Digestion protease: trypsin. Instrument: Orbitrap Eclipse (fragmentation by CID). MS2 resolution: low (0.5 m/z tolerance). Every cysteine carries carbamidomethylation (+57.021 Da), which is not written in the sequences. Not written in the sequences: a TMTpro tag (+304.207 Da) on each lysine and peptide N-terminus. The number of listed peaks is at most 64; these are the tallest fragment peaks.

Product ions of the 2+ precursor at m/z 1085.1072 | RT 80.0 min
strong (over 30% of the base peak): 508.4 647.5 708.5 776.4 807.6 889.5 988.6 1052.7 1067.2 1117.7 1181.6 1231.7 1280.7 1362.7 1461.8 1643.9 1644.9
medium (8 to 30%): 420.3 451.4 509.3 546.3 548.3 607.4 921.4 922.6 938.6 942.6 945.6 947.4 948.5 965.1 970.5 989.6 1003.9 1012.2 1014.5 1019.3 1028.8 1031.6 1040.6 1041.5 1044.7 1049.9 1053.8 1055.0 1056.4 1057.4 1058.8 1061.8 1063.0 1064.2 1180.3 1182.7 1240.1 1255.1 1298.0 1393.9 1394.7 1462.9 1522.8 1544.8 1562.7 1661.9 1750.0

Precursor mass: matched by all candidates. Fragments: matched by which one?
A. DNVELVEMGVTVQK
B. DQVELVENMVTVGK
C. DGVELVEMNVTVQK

Candidate B.

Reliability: near certain, 99%
What each peak is:
508.4,y2
708.5,y4
988.6,b6
1643.9,b12-H2O
889.5,b5
1461.8,b10
1052.7,y7
1181.6,y8
1117.7,b7
1362.7,b9
776.4,b4
647.5,b3
1644.9,b12-H2O isotope
807.6,y5
1280.7,y9
1231.7,b8
1750.0,y13
451.4,y1
1393.9,y10
1544.8,b11-H2O
1053.8,y7 isotope
1562.7,b11
938.6,y6
607.4,y3
1522.8,y11
420.3,b1
1462.9,b10 isotope
1182.7,y8 isotope
970.5,b6-H2O
548.3,b2
989.6,b6 isotope
509.3,y2 isotope
1661.9,b12
1394.7,y10 isotope